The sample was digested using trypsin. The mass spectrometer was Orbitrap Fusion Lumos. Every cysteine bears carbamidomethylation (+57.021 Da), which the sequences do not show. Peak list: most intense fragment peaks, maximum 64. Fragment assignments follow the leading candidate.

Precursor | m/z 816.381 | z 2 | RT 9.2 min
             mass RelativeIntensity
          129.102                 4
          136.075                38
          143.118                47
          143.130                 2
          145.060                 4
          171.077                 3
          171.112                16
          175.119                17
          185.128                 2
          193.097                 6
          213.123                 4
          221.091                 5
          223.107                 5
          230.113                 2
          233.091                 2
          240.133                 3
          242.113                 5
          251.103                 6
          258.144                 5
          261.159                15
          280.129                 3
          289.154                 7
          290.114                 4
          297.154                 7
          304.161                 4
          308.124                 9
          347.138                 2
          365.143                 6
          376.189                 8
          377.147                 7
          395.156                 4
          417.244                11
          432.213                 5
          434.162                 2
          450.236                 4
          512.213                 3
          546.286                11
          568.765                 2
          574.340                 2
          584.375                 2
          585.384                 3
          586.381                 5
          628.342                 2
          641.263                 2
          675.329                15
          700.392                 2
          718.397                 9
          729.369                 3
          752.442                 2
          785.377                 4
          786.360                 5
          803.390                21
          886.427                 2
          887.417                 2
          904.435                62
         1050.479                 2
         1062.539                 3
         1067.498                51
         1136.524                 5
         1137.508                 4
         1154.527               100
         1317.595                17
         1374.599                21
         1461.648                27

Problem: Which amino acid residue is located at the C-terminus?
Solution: Arginine [R].

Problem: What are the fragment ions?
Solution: 175.119 y1; 304.161 y2; 417.244 y3; 546.286 y4; 675.329 y5; 803.390 y6; 904.435 y7; 1067.498 y8; 1154.527 y9; 1317.595 y10; 1461.648 y12; 171.112 b2; 258.144 b3; 785.377 y6-H2O; 786.360 y6-NH3; 886.427 y7-H2O; 887.417 y7-NH3; 1050.479 y8-NH3; 1136.524 y9-H2O; 1137.508 y9-NH3; 568.765 y9-H2O^2+; 240.133 b3-H2O; 297.154 b4-H2O; 143.118 a2; 145.060 internal SG; 193.097 internal GY-CO; 221.091 internal GY; 223.107 internal YS-CO; 230.113 internal TQ; 233.091 internal YS-H2O; 251.103 internal YS; 290.114 internal SGY-H2O; 308.124 internal SGY; 395.156 internal SGYS; 136.075 imm(Y)

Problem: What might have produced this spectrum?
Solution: GISGYSYTQEELER
Estimated confidence: almost certain
Other possibilities: n/a

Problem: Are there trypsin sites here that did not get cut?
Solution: No.

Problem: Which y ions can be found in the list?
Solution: y1, y2, y3, y4, y5, y6, y7, y8, y9, y10 and y12.

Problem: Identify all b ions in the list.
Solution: b2 and b3.